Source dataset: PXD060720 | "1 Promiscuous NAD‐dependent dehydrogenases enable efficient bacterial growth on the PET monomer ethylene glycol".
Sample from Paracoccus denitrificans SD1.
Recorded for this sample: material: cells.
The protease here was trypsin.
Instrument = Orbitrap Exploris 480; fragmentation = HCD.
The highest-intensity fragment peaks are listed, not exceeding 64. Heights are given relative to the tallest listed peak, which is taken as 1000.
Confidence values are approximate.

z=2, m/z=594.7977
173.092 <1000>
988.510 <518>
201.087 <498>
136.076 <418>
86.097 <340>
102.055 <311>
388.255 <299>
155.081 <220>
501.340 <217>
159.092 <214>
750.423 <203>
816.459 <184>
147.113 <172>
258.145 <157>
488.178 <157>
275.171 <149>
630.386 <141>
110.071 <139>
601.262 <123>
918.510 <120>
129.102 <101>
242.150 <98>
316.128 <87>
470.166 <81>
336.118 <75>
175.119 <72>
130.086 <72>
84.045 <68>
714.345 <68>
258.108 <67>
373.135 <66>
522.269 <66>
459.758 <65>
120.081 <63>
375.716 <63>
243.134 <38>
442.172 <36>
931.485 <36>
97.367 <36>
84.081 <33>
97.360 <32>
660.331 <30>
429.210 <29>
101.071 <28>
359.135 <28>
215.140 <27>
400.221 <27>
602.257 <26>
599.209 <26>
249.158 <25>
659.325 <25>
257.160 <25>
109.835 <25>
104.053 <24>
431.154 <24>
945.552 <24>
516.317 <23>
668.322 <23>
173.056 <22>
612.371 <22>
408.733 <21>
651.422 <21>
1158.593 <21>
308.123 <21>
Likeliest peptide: AEGDWEILQK
P(correct): 0.99
Bond coverage: 8 of 9
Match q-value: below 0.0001
Peak identities: 173.092 = a2; 988.510 = y8; 201.087 = b2; 86.097 = Imm-L/I; 102.055 = Imm-E; 388.255 = y3; 501.340 = y4; 159.092 = Imm-W; 816.459 = y6; 147.113 = y1; 258.145 = y2-NH3; 488.178 = internal-EGDW; 275.171 = y2; 630.386 = y5; 129.102 = y1-H2O; 242.150 = internal-LQ; 316.128 = internal-WE; 130.086 = y1-NH3; 84.045 = Imm-E-H2O; 258.108 = b3; 373.135 = b4; 243.134 = internal-EI; 931.485 = y7; 84.081 = Imm-K-NH3; 429.210 = internal-WEI; 101.071 = Imm-Q; 359.135 = internal-GDW; 215.140 = internal-EI-CO; 400.221 = y6-NH3^2; 257.160 = y2-H2O; 431.154 = internal-DWE; 612.371 = y5-H2O; 408.733 = y6^2
Further peaks fit a co-eluting peptide: GDYIMDGNPAPHDILR/3 at m/z 595.29, with 173.056 = b2; 175.119 = y1; 336.118 = b3; 516.317 = y4; 750.423 = y6; 918.510 = y8